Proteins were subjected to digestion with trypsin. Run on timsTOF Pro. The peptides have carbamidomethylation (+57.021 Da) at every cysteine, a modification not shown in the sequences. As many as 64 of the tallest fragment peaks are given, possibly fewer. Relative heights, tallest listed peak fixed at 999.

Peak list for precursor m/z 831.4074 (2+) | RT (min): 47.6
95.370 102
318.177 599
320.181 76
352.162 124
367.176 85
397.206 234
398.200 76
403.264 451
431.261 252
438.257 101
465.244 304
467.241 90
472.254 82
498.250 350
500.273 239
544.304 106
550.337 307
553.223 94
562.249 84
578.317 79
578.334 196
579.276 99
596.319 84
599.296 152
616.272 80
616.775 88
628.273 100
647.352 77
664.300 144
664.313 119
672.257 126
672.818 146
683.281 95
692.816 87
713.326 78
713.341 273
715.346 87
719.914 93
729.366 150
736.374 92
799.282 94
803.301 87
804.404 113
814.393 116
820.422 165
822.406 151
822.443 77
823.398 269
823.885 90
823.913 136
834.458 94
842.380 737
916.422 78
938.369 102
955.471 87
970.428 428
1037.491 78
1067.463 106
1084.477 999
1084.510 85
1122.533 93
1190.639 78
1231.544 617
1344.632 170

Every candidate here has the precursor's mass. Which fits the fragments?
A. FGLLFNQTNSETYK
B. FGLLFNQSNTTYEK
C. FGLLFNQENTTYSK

Candidate C, FGLLFNQENTTYSK. The number of matched b and y ions is 12 for A, 12 for B and 16 for C.

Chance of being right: 0.99
Interpreted peaks:
b_3+: 318.177
y_3+: 397.206
a_4+: 403.264
b_4+: 431.261
y_4+: 498.250
a_5+: 550.337
b_5+: 578.334
y_5+: 599.296
y_10++: 616.272
y_10++ M+1: 616.775
y_11-NH3++: 664.313
y_11++: 672.818
y_6+: 713.341
y_12++: 729.366
b_7+: 820.422
p-H2O++: 822.406
y_7+: 842.380
y_8+: 970.428
y_9-NH3+: 1067.463
y_9+: 1084.477
y_10+: 1231.544
y_11+: 1344.632